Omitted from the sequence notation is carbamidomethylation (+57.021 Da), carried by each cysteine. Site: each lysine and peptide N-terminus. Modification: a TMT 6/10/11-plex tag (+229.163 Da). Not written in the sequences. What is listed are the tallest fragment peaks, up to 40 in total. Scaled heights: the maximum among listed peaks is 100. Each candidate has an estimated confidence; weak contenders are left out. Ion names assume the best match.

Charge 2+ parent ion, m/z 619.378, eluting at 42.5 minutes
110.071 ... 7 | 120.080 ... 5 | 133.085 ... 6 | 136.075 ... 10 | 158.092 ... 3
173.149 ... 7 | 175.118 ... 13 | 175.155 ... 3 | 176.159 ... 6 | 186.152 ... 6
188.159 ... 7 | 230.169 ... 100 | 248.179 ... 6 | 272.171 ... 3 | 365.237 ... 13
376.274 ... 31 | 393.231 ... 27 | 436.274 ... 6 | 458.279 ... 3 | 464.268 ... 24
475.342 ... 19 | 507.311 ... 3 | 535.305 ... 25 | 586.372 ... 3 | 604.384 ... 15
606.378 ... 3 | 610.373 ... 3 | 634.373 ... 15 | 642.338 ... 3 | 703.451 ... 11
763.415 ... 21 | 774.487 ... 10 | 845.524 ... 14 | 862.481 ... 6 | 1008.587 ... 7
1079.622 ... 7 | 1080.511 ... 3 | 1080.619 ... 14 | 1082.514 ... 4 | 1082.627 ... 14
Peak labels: 136.075 is imm Y | 230.169 is tag ion | 365.237 is a1 | 376.274 is y1 | 393.231 is b1 | 436.274 is a2 | 464.268 is b2 | 475.342 is y2 | 507.311 is a3 | 535.305 is b3 | 586.372 is y3-H2O | 604.384 is y3 | 606.378 is a4 | 610.373 is precursor-H2O(2+) | 634.373 is b4 | 703.451 is y4 | 763.415 is b5 | 774.487 is y5 | 845.524 is y6 | 862.481 is b6
Assignment: YAAVEVK
How sure: 99%
Mods: only the fixed ones | Formula: C52[13C]8H98N10[15N]2O15 | Theoretical neutral mass: 1236.7484 Da | Intensity explained: 74% | Cleavages seen: 6 of 6 | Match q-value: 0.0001 | Protein: Targeting protein for Xklp2 (Tpx2, A2APB8) | Position in protein: 720-726 | Species: Mus musculus

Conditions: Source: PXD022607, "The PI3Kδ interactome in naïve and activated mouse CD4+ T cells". Species of origin: Mus musculus. The sample: material: CD4+ T cell blasts; extract: streptavidin affinity purification; mixed: p110δ-AviTag vs control pull-down, unstimulated vs TCR-stimulated. Digest: trypsin. How were the spectra acquired? On Q Exactive Plus, using HCD.